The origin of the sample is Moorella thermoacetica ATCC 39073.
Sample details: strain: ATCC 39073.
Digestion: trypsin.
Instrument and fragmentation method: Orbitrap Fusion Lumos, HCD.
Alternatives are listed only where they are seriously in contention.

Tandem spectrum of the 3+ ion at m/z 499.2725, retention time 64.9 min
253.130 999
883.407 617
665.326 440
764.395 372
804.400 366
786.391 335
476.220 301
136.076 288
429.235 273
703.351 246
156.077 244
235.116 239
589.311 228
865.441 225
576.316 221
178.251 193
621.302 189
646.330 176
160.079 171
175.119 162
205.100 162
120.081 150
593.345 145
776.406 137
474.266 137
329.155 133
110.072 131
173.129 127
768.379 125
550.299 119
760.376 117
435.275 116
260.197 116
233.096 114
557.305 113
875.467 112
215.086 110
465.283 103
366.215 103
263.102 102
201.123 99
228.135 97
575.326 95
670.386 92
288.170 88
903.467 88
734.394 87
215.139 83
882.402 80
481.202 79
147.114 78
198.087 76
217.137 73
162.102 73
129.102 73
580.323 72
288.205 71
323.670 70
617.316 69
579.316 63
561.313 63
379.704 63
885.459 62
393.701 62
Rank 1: RGDFLGGTVQVIPH
Chance of being right: 99%
Error: +0.9 ppm; Explained intensity: 46%; Bond coverage: 11 of 13; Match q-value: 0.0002; Precursor neutral mass: 1494.796 Da; Peptide ends: one end was not made by the enzyme
Interpreted peaks:
253.130	y2
804.400	b8
786.391	b8-H2O
476.220	b4
703.351	b7
156.077	y1
589.311	b5
576.316	y5-NH3
646.330	b6
120.081	imm. F
593.345	y5
776.406	a8
329.155	b3
110.072	imm. H
173.129	internal-TV-CO
465.283	y4
366.215	y3
263.102	internal-DF
201.123	internal-TV
228.135	internal-VQ
575.326	y11-H2O++
903.467	b9
323.670	b6++
561.313	a5
885.459	b9-H2O
393.701	b8-H2O++